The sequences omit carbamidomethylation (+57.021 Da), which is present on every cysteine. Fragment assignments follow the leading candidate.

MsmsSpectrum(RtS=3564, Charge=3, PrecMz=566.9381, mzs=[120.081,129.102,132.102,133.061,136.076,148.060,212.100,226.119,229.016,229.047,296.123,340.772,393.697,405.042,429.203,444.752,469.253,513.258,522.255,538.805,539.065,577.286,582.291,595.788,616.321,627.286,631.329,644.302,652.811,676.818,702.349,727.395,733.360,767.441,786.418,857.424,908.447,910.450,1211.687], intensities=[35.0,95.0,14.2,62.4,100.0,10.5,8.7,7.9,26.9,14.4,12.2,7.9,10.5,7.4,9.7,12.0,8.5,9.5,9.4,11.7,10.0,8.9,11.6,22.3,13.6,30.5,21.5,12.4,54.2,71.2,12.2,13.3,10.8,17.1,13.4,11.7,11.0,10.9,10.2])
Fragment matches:
  133.061 y1
  296.123 y2
  631.329 b5
  857.424 b7
  522.255 b8(2+)
  595.788 b9(2+)
  652.811 b10(2+)
  702.349 b11(2+)
  644.302 b10-17(2+)
  120.081 Imm-F
  136.076 Imm-Y
Interpretation: KLDHHPEWFNVYN, 99%
Modifications: none | Elemental formula: C80H107N21O21 | Precursor error: -1.5 ppm | Intensity explained: 42% | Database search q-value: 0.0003 | Source protein: Pterin-4-alpha-carbinolamine dehydratase (PCBD1, P61457) | Residues: 59-71 | Protein's organism: Homo sapiens | Stretches of unproven order: K1-H5, P6-E7

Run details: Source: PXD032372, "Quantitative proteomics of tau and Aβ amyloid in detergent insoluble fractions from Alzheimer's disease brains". The sample under study is from Homo sapiens. Sample details: material: frontal cortex; clinical group: Alzheimer's disease. Digestion was done with Lys-N. MS instrument: Orbitrap Eclipse | fragmentation: HCD.